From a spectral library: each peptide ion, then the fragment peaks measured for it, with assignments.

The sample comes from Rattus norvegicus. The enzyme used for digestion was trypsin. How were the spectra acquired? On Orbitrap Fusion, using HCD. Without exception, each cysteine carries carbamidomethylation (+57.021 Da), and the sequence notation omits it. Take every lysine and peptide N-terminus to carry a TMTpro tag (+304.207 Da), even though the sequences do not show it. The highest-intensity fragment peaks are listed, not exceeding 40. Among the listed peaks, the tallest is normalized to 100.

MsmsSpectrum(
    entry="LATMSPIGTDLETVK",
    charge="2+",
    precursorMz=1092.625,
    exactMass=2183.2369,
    mz_values=[173.498, 173.503, 175.119, 230.170, 233.181, 304.231, 305.215, 348.257, 351.204, 390.304, 392.247, 404.282, 418.299, 420.242, 450.317, 451.320, 484.241, 489.336, 550.388, 572.373, 590.384, 651.437, 693.429, 721.424, 780.476, 790.446, 808.455, 893.565, 1008.586, 1018.594, 1162.980, 1166.666, 1279.733, 1376.788, 1447.614, 1463.824, 1533.808, 1792.900, 1916.743, 1989.349],
    intensity_values=[59, 25, 11, 48, 23, 8, 44, 11, 12, 43, 12, 8, 100, 10, 8, 89, 22, 58, 40, 12, 68, 42, 18, 49, 10, 18, 68, 12, 9, 14, 8, 14, 8, 14, 9, 10, 9, 10, 8, 9],
    annotation=["", "", "", "", "", "", "tag ion", "", "", "a1+", "", "", "b1+", "", "", "y1+", "internal PIGTD", "b2+", "y2+", "b3-H2O+", "b3+", "y3+", "a4+", "b4+", "y4+", "b5-H2O+", "b5+", "y5+", "y6+", "b7+", "", "y8+", "y9+", "y10+", "", "y11+", "b12+", "", "", ""]
)
ID confidence: firm

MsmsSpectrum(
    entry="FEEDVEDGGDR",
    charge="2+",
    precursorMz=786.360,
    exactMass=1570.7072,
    mz_values=[158.092, 173.500, 175.119, 230.077, 230.170, 233.180, 273.119, 305.214, 330.141, 338.182, 347.167, 348.256, 387.162, 404.189, 424.288, 452.283, 502.189, 519.215, 581.325, 648.257, 710.367, 743.372, 747.326, 769.352, 825.394, 862.353, 884.483, 924.463, 971.515, 991.396, 1120.437, 1394.556, 1397.570, 1398.573, 1399.573, 1410.577, 1411.576, 1414.588, 1415.591, 1416.594],
    intensity_values=[8, 9, 44, 3, 6, 3, 6, 7, 3, 3, 3, 4, 8, 100, 5, 8, 4, 15, 4, 3, 4, 4, 33, 5, 19, 6, 5, 3, 3, 6, 3, 3, 3, 4, 4, 5, 11, 8, 9, 12],
    annotation=["y1-NH3+", "", "y1+", "internal DGG", "", "", "y2-NH3+", "tag ion", "y3-NH3+", "", "y3+", "", "y4-NH3+", "y4+", "a1+", "b1+", "y5-NH3+", "y5+", "b2+", "y6+", "b3+", "", "y7+", "", "b4+", "y8+", "", "b5+", "", "y9+", "y10+", "", "", "", "", "", "", "", "", ""]
)
ID confidence: firm